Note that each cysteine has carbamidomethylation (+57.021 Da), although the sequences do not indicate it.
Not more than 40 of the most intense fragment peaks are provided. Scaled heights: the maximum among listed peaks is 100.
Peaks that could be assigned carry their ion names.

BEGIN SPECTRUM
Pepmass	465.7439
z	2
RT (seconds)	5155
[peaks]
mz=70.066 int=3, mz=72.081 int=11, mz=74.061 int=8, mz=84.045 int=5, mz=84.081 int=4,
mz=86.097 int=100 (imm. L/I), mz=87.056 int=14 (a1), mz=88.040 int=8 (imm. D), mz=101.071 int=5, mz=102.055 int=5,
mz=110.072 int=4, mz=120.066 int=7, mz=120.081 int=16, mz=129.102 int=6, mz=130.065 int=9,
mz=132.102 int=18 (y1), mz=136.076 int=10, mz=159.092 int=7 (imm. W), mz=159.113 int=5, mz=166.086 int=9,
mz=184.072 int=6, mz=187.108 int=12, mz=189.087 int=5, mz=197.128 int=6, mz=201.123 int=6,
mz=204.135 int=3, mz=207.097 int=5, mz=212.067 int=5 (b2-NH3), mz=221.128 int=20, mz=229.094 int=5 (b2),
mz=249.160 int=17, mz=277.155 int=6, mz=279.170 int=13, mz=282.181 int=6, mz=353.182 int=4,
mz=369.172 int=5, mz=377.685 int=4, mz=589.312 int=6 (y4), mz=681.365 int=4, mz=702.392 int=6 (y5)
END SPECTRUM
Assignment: NNLRDWL
Assignment confidence: 0.40
Other contenders: anything else, probability 0.60

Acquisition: This one is from Nematostella vectensis. The proteins were cleaved with trypsin. Instrument: Q Exactive (fragmentation by HCD).